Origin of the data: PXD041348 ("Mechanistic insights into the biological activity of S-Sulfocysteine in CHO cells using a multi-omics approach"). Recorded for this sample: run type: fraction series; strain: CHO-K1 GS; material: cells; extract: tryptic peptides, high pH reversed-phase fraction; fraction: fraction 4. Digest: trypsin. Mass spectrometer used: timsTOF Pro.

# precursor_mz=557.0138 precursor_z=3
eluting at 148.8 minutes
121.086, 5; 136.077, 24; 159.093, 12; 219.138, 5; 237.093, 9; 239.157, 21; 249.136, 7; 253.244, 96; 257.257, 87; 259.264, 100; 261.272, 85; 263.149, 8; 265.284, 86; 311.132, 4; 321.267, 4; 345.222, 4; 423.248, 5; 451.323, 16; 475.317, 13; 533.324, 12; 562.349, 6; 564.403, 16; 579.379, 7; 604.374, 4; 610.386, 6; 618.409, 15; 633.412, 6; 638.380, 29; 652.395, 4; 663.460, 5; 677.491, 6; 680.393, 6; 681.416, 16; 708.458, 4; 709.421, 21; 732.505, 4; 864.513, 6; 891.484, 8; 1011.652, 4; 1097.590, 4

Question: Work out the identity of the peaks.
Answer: 451.323 [y1 +K(tmtpro)] | 564.403 [y2 +L] | 677.491 [y3 +L] | 475.317 [b2 +(tmtpro)-GL] | 638.380 [b3 +Y] | 709.421 [b4 +A] | 610.386 [a3] | 136.077 [imm(Y)] | 159.093 [imm(W)]

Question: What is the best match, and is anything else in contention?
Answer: (tmtpro)-GLYAPWLLK(tmtpro) (confidence 0.99)

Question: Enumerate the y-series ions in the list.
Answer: y1, y2 and y3.

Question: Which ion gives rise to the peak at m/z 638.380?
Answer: m/z 638.380 corresponds to b3, i.e. the first 3 residues (GLY), charge 1+.